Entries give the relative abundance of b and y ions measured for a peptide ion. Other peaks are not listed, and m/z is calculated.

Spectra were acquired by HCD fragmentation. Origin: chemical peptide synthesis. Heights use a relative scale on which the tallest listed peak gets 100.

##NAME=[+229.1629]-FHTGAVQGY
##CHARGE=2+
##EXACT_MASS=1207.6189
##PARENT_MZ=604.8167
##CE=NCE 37
| mz | Abundance [%] | label |
| ----- | ----- | ----- |
| 182.081 | 27 | y1 |
| 239.103 | 10 | y2 |
| 336.687 | 99 | b4^2 |
| 372.206 | 100 | b5^2 |
| 377.239 | 23 | b1 |
| 421.740 | 7 | b6^2 |
| 485.769 | 3 | b7^2 |
| 514.298 | 38 | b2 |
| 615.345 | 13 | b3 |
| 672.367 | 41 | b4 |
| 743.404 | 99 | b5 |
| 842.472 | 28 | b6 |
| 970.531 | 3 | b7 |
//

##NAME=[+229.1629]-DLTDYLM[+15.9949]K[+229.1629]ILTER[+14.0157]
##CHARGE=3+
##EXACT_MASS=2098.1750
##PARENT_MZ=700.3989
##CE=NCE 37
| mz | Abundance [%] | label |
| ----- | ----- | ----- |
| 189.135 | 90 | y1 |
| 318.177 | 8 | y2 |
| 345.197 | 45 | b1 |
| 419.225 | 10 | y3 |
| 458.281 | 19 | b2 |
| 501.829 | 13 | y6^2 |
| 532.309 | 13 | y4 |
| 559.329 | 10 | b3 |
| 575.347 | 3 | y7^2 |
| 631.889 | 3 | y8^2 |
| 645.393 | 13 | y5 |
| 674.356 | 100 | b4 |
| 713.420 | 16 | y9^2 |
| 727.902 | 11 | b8^2 |
| 770.934 | 4 | y10^2 |
| 784.444 | 7 | b9^2 |
| 837.419 | 22 | b5 |
| 840.986 | 5 | b10^2 |
| 878.000 | 2 | y12^2 |
| 950.503 | 11 | b6 |
| 956.031 | 4 | b12^2 |
| 1002.651 | 4 | y6 |
//

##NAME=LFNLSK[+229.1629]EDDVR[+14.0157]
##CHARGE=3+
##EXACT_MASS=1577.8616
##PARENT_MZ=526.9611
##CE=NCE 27
| mz | Abundance [%] | label |
| ----- | ----- | ----- |
| 189.135 | 10 | y1 |
| 261.160 | 16 | b2 |
| 288.203 | 26 | y2 |
| 375.203 | 14 | b3 |
| 403.230 | 3 | y3 |
| 488.287 | 1 | b4 |
| 502.782 | 10 | y6^2 |
| 546.298 | 50 | y7^2 |
| 602.840 | 26 | y8^2 |
| 646.340 | 2 | b9^2 |
| 647.299 | 6 | y5 |
| 659.862 | 100 | y9^2 |
| 695.874 | 5 | b10^2 |
| 733.396 | 21 | y10^2 |
//